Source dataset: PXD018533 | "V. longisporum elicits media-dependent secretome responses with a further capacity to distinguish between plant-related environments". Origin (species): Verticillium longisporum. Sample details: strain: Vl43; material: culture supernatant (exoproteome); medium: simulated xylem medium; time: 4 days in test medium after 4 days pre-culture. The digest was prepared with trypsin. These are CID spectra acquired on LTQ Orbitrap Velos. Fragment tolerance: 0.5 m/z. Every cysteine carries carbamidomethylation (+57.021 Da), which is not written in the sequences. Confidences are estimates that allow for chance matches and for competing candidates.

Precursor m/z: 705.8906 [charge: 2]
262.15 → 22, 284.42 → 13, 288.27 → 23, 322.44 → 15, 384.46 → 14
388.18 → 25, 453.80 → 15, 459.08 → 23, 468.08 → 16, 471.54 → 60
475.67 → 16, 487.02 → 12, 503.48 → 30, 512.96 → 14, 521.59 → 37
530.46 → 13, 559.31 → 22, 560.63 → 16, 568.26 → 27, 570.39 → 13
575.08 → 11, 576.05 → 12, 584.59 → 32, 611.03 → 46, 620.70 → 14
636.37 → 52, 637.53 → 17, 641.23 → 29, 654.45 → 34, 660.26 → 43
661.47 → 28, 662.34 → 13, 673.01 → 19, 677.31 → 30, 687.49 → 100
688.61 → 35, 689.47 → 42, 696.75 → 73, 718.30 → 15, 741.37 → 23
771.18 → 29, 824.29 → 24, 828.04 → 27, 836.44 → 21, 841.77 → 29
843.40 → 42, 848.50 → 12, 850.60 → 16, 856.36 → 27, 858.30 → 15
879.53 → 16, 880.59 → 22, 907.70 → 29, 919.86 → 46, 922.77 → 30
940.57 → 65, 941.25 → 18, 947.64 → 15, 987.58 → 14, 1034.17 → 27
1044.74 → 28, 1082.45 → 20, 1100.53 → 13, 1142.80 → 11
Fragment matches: 471.54 = y4, 584.59 = y5, 841.77 = y7, 384.46 = b4, 570.39 = b5, 940.57 = b8, 922.77 = b8-H2O, 696.75 = p-H2O²⁺
Rank 1: LGVNWQELPINK
Match confidence: 0.90
Calculated monoisotopic mass: 1409.7667 Da
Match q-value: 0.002
Neutral mass: 1409.767 Da
Order taken from the database: L1-N4, Q6-E7, P9-K12